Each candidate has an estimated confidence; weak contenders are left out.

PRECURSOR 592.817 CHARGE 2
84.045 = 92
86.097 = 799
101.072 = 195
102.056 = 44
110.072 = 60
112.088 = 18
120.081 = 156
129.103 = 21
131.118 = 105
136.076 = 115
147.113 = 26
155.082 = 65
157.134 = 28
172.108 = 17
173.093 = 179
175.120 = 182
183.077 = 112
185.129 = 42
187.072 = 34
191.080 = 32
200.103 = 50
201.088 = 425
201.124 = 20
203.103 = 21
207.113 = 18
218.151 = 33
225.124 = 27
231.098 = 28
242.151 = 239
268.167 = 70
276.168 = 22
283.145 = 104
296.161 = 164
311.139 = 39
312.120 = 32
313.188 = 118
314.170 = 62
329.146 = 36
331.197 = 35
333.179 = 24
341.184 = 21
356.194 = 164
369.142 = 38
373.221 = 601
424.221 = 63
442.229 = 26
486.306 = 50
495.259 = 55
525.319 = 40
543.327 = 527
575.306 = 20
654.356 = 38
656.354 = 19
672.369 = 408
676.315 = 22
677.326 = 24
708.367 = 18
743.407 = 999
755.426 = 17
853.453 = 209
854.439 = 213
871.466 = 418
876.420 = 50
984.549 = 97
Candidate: EALQAEGIPTR
Certainty: very high, 99%
Mods: none | Formula: C50H85N15O18 | Monoisotopic mass: 1183.6197 Da | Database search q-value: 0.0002 | Organism: Streptomyces rimosus | Residues whose order the peaks leave open: E1-A2
Marked peaks:
m/z 175.120: y1
m/z 276.168: y2
m/z 373.221: y3
m/z 486.306: y4
m/z 543.327: y5
m/z 672.369: y6
m/z 743.407: y7
m/z 871.466: y8
m/z 984.549: y9
m/z 201.088: b2
m/z 314.170: b3
m/z 442.229: b4
m/z 356.194: y3-NH3
m/z 525.319: y5-H2O
m/z 654.356: y6-H2O
m/z 853.453: y8-H2O
m/z 854.439: y8-NH3
m/z 183.077: b2-H2O
m/z 296.161: b3-H2O
m/z 424.221: b4-H2O
m/z 495.259: b5-H2O
m/z 102.056: a1
m/z 173.093: a2
m/z 157.134: int(AL-CO)
m/z 172.108: int(QA-CO)
m/z 185.129: int(AL)
m/z 187.072: int(EG)
m/z 200.103: int(QA)
m/z 242.151: int(LQ)
m/z 268.167: int(GIP)
m/z 313.188: int(ALQ)
m/z 329.146: int(QAE)
m/z 84.045: Imm-E-H2O
m/z 86.097: Imm-L/I
m/z 101.072: Imm-Q
m/z 112.088: Imm-R-NH3

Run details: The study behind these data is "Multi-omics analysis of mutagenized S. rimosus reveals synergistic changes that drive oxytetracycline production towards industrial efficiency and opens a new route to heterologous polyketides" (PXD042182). Species: Streptomyces rimosus subsp. rimosus. Sample conditions: material: cells. Proteins were subjected to digestion with trypsin. The mass spectrometer was Q Exactive HF. Note that fragments of known charge are reported as if singly charged.